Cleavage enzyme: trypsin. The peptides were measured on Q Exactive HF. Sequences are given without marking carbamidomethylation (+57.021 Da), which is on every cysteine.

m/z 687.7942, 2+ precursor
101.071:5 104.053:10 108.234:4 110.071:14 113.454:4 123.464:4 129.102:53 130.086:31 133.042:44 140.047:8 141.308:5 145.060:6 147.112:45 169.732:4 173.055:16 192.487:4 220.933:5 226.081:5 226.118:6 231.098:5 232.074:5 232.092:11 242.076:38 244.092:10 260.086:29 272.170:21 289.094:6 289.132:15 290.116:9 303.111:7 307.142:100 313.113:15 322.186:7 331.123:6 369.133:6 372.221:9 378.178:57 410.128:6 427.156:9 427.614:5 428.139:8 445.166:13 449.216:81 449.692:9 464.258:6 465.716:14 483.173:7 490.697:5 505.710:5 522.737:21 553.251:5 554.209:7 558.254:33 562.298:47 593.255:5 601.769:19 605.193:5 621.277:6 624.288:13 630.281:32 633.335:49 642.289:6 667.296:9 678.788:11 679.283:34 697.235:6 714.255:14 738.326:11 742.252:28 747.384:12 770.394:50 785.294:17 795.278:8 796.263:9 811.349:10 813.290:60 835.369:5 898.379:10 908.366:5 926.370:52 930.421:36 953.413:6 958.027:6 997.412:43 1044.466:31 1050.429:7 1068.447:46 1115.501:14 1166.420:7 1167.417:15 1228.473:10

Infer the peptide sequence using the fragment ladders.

The neutral mass is 1373.574 Da for the 2+ precursor at m/z 687.7942.

y ions read from the C-terminal end; the starting point is water plus a proton (19.018):
y1 147.112: +128.094 = K
y2 307.142: +160.030 = C(+57.02)
y3 378.178: +71.036 = A
y4 449.216: +71.038 = A
y5 562.298: +113.082 = L/I
y6 633.335: +71.037 = A
y7 770.394: +137.059 = H
y8 930.421: +160.027 = C(+57.02)
y9 1044.466: +114.045 = N
y10 1115.501: +71.035 = A
Subtracting the last y ion from MH+: 259.08 = possibly C(+57.02) + V, or M + Q

b series, N-terminal end first, starting from the mass of a proton (1.007):
b2 173.055: +172.048 = possibly D + G
b3 260.086: +87.031 = S
b4 331.123: +71.037 = A
b5 445.166: +114.043 = N
b6 605.193: +160.027 = C(+57.02)
b7 742.252: +137.059 = H
b8 813.290: +71.038 = A
b9 926.370: +113.080 = L/I
b10 997.412: +71.042 = A
b11 1068.447: +71.035 = A
b12 1228.473: +160.026 = C(+57.02)
From the final b ion to the whole peptide (MH+ minus water): 128.10 = K

Partial sequence: {172.048}SANCHALAACK. L is written for L/I.

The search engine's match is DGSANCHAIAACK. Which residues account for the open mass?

172.048 Da is DG, whose residues add up to 172.048.
Peptide mass: 1373.582 Da (calculated).

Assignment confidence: 90%
Labelled peaks:
110.07: H immonium
129.10: y1-H2O
130.09: y1-NH3
133.04: C(cam) immonium
145.06: a2
147.11: y1
173.06: b2
232.07: internal-AC
232.09: a3
242.08: b3-H2O
260.09: b3
289.13: y2-H2O
290.12: y2-NH3
303.11: internal-AAC
307.14: y2
313.11: b4-H2O
322.19: internal-HAI
331.12: b4
369.13: internal-CHA
378.18: y3
427.16: b5-H2O
428.14: b5-NH3
445.17: b5
449.22: y4
465.72: y8^2
483.17: internal-ANCH
490.70: b10-NH3^2
522.74: y9^2
558.25: y10^2
562.30: y5
593.26: y11-NH3^2
601.77: y11^2
605.19: b6
621.28: y12-H2O^2
630.28: y12^2
633.34: y6
678.79: p-H2O^2
679.28: p-NH3^2
714.26: a7
742.25: b7
770.39: y7
785.29: a8
795.28: b8-H2O
796.26: b8-NH3
813.29: b8
898.38: a9
908.37: b9-H2O
926.37: b9
930.42: y8
997.41: b10
1044.47: y9
1050.43: b11-H2O
1068.45: b11
1115.50: y10
1228.47: b12